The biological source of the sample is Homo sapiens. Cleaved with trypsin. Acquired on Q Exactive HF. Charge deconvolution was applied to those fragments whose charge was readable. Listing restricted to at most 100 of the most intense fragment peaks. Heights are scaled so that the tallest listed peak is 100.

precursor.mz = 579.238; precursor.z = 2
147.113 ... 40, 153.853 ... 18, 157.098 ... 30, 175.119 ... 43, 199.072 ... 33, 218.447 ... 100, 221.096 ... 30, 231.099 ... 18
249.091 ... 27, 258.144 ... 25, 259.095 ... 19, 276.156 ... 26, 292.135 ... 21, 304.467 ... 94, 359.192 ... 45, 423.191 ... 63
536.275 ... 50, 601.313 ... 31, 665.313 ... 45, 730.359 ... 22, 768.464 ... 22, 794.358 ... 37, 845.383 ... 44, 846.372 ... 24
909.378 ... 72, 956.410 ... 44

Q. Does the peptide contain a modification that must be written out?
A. Yes, the peptide carries oxidation on M1 and oxidation on M7.

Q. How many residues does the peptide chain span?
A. It has 9 residues.

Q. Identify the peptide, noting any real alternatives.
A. M(ox)TDEEIM(ox)EK (confidence 0.99)

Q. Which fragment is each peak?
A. 147.113 y1+ | 276.156 y2+ | 423.191 y3+ | 536.275 y4+ | 665.313 y5+ | 794.358 y6+ | 249.091 b2+ | 258.144 y2-H2O+ | 359.192 y3-CH4SO+ | 730.359 y6-CH4SO+ | 845.383 y7-CH4SO+ | 221.096 a2+ | 231.099 internal EE-CO | 259.095 internal EE

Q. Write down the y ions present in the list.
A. y1, y2, y3, y4, y5 and y6.

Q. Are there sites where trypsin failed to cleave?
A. Missed sites: 0.